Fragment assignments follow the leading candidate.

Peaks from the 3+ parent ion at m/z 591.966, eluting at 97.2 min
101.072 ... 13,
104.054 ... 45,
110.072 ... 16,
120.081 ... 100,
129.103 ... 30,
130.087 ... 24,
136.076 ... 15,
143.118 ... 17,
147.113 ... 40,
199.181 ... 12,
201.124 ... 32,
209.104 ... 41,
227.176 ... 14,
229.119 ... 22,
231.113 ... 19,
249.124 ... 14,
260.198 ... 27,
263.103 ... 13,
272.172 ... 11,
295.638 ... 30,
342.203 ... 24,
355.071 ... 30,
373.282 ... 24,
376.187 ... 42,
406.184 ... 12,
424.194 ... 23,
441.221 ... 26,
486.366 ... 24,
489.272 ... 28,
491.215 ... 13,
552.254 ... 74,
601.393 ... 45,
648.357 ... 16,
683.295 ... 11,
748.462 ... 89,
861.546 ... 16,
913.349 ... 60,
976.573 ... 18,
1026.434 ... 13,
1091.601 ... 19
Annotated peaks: imm F 120.081, y6 748.462, b5 552.254, b8 913.349, y5 601.393, imm M 104.054, internal DLF 376.187, b2 209.104, y1 147.113, internal DL-28 201.124, y1-18 129.103, internal LFDI 489.272, y2 260.198, y4 486.366, internal DIL 342.203, y1-17 130.087, y3 373.282, b4 424.194, internal DL 229.119, y9 1091.601, y8 976.573, imm H 110.072, y7 861.546, internal IL 227.176, internal FD 263.103, imm Q 101.072, b9 1026.434, internal DDLF 491.215, b4-18 406.184, internal IL-28 199.181, b6 683.295
Matches:
1) AHSQQMDDLFDILIK - almost certain, 99%
Chemical formula: C78H124N20O25S
Calculated monoisotopic mass: 1772.8767 Da
Explained intensity: 84%
Bonds covered: 12 of 14
Protein: Myocardin-related transcription factor B (MRTFB, Q9ULH7)
Residues: 894-908
Organism: Homo sapiens
Precursor neutral mass: 1772.876 Da

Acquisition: The sample was obtained from Homo sapiens. Experimental condition: material: bladder tissue; method: LC-MS/MS, Q Exactive HF. The spectra were recorded with HCD fragmentation.